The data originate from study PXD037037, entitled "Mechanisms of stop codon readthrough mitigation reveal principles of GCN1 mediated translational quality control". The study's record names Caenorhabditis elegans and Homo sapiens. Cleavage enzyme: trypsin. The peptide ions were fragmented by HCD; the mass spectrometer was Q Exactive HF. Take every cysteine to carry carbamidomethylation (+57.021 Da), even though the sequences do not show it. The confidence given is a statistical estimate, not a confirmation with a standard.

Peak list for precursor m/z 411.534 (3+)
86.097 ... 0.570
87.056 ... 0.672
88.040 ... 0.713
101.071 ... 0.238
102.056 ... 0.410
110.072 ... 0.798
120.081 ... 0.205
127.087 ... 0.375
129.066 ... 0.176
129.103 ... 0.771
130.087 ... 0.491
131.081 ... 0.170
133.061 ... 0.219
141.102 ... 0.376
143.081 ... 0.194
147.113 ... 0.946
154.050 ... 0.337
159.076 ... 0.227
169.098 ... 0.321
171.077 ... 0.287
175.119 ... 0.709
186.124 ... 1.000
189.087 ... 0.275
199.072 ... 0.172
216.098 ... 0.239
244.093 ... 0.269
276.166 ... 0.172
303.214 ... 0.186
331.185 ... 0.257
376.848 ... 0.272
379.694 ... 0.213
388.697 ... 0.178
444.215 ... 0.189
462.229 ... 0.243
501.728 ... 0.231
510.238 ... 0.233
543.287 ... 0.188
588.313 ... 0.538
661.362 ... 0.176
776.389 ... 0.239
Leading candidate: NVNEDTQERK (prob. 99%)
PTMs: none; Molecular formula: C48H81N17O21; Calculated monoisotopic mass: 1231.5793 Da; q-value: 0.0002; Protein match: DNA-directed RNA polymerase II subunit RPB1 (ama-1, P16356); Location: 198-207; Taxon: Caenorhabditis elegans; Neutral mass: 1231.580 Da; Order not shown by the fragments: N1-V2, N3-E4, T6-E8
Marked peaks: a2 (186.12) | y1 (147.11) | y1-H2O (129.10) | Imm-D (88.04) | a1 (87.06) | y1-NH3 (130.09) | Imm-E (102.06) | y5++ (331.19) | y6 (776.39) | Imm-Q (101.07) | y8++ (510.24) | y8-NH3++ (501.73) | y6-H2O++ (379.69) | y7-H2O++ (444.22) | y4-NH3 (543.29) | y2 (303.21) | y6++ (388.70) | y5 (661.36)